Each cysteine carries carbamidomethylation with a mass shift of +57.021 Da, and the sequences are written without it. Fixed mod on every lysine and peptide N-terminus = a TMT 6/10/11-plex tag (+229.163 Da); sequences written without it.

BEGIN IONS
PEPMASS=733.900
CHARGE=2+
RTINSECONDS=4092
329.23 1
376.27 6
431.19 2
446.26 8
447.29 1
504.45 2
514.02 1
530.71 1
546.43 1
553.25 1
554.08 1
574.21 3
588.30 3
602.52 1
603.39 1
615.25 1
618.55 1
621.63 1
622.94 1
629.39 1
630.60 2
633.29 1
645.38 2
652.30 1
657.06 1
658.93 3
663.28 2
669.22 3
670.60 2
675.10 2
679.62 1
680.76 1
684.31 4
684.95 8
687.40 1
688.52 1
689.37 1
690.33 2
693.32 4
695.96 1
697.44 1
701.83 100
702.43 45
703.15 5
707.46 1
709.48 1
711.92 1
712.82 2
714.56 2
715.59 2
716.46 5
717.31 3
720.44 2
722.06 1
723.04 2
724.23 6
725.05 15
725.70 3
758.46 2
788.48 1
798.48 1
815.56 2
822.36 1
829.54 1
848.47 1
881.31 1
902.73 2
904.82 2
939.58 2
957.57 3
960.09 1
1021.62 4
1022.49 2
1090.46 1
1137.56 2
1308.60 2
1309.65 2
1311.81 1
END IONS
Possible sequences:
#1 TDQAAVM(ox)EK - high, 90%
Chemical formula: C56[13C]8H109N13[15N]2O21S
Matched intensity: 16%
Bond coverage: 5 of 8
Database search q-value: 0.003
Source protein: Inactive tyrosine-protein kinase PEAK1 (PEAK1, Q9H792)
Protein positions: 1009-1017
Order not shown by the fragments: T1-D2, V6-E8
Fragment ions: 725.05 [precursor-H2O++]; 446.26 [b2]; 376.27 [y1]; 716.46 [b5]; 1021.62 [y7]; 717.31 [b5 M+1]; 574.21 [b3]; 1022.49 [y7 M+1]; 645.38 [b4]; 447.29 [b2 M+1]

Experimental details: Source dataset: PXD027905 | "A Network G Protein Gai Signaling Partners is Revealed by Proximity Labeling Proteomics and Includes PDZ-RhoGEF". Sample: Homo sapiens. Digestion of the proteins employed trypsin. Spectra were recorded on Orbitrap Fusion using CID fragmentation. Fragments were measured at unit resolution, so match them within 0.5 m/z.